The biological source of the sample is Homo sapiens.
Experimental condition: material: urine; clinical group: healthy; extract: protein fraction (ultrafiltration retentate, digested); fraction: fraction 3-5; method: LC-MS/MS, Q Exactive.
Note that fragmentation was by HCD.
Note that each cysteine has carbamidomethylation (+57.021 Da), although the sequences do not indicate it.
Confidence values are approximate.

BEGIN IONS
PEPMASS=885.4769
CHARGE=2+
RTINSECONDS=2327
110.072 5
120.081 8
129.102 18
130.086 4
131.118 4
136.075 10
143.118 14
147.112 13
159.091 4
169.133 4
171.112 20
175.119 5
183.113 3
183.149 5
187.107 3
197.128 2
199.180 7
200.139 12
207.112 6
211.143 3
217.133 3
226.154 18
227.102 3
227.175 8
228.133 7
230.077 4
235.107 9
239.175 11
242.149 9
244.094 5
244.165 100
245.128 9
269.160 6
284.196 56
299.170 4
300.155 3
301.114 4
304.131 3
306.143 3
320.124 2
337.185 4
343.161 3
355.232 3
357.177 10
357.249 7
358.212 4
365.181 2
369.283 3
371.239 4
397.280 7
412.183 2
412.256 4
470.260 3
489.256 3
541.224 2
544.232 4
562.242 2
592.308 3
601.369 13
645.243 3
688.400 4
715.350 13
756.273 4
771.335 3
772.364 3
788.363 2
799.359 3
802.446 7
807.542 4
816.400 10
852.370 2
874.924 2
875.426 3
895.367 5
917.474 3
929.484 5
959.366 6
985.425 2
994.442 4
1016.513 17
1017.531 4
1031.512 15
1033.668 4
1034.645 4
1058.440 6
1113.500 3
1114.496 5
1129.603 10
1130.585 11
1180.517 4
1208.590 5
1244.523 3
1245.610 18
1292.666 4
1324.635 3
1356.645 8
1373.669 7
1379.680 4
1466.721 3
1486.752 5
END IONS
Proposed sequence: GIILQDVNDNSPFIPK
Match confidence: almost certain
Calculated monoisotopic mass: 1768.9359 Da
Error: +1.9 ppm
Protein: Desmocollin-2 (DSC2, Q02487)
Taxon: Homo sapiens
Neutral mass: 1768.939 Da
Residues whose order the peaks leave open: G1-I2, P12-F13
Identified fragments: y1 +K at 147.112 | y2 +P at 244.165 | y3 +I at 357.249 | y5 +PF at 601.369 | y6 +S at 688.400 | y7 +N at 802.446 | y8 +D at 917.474 | y9 +N at 1031.512 | y10 +V at 1130.585 | y11 +D at 1245.610 | y12 +Q at 1373.669 | y13 +L at 1486.752 | b2 +GI at 171.112 | b3 +I at 284.196 | b4 +L at 397.280 | y1-H2O at 129.102 | y1-NH3 at 130.086 | y2-H2O at 226.154 | y12-NH3 at 1356.645 | a2 at 143.118 | a4 at 369.283 | internal-IP-CO at 183.149 | internal-II-CO at 199.180 | internal-IP at 211.143 | internal-PF-CO at 217.133 | internal-II at 227.175 | internal-ND at 230.077 | internal-LQ at 242.149 | internal-QD at 244.094 | internal-PF at 245.128 | internal-QDV at 343.161 | internal-ILQ at 355.232 | internal-LQD at 357.177 | internal-PFI at 358.212 | internal-ILQD at 470.260 | imm. F at 120.081